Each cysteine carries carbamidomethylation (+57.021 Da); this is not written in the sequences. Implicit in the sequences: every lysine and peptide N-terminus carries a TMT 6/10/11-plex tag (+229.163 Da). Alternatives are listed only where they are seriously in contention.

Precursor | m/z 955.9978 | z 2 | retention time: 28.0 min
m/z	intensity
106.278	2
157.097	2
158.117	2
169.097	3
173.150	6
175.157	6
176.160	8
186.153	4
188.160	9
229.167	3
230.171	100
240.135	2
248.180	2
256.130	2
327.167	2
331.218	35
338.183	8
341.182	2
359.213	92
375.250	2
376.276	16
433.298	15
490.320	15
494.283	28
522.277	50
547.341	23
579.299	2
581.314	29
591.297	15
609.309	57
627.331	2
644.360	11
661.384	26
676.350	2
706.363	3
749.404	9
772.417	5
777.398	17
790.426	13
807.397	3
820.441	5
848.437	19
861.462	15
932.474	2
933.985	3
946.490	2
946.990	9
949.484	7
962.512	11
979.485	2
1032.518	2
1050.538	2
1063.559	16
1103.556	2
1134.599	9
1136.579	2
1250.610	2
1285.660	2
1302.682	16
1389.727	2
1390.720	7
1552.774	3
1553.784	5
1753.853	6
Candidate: EYSPAATTAENGGGK
Confidence: 0.99
PTMs: only the fixed ones; Chemical formula: C76[13C]8H133N19[15N]2O29; Matched intensity: 89%; Source protein: Sodium/potassium-transporting ATPase subunit alpha-2 (Atp1a2, Q6PIE5); Residues: 8-22; Protein's organism: Mus musculus; Precursor neutral mass: 1909.981 Da; Residues the ladder does not order: none
Annotation:
m/z 376.276: y1
m/z 433.298: y2
m/z 490.320: y3
m/z 547.341: y4
m/z 661.384: y5
m/z 790.426: y6
m/z 861.462: y7
m/z 962.512: y8
m/z 1063.559: y9
m/z 1134.599: y10
m/z 1302.682: y12
m/z 1389.727: y13
m/z 1552.774: y14
m/z 359.213: b1
m/z 522.277: b2
m/z 609.309: b3
m/z 706.363: b4
m/z 777.398: b5
m/z 848.437: b6
m/z 949.484: b7
m/z 1050.538: b8
m/z 1250.610: b10
m/z 644.360: y5-NH3
m/z 772.417: y6-H2O
m/z 1285.660: y12-NH3
m/z 591.297: b3-H2O
m/z 1032.518: b8-H2O
m/z 1103.556: b9-H2O
m/z 331.218: a1
m/z 494.283: a2
m/z 581.314: a3
m/z 749.404: a5
m/z 820.441: a6
m/z 946.990: precursor-H2O^2
m/z 169.097: PA internal
m/z 240.135: PAA internal
m/z 256.130: SPA internal
m/z 327.167: SPAA internal
m/z 341.182: PAAT internal
m/z 230.171: whole tag
m/z 1553.784: y14+i

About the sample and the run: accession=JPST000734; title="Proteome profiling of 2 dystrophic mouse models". The sample comes from Mus musculus. Recorded for this sample: strain: C57BL/6 background; material: tibialis anterior muscle; health: mixed: healthy and Duchenne muscular dystrophy models; multiplexed genotypes: wild type, mdx, mdx52 (3 mice each); fraction: IEF fraction 45. Proteins were subjected to digestion with trypsin. Instrument used: Q Exactive. Fragmentation used: HCD.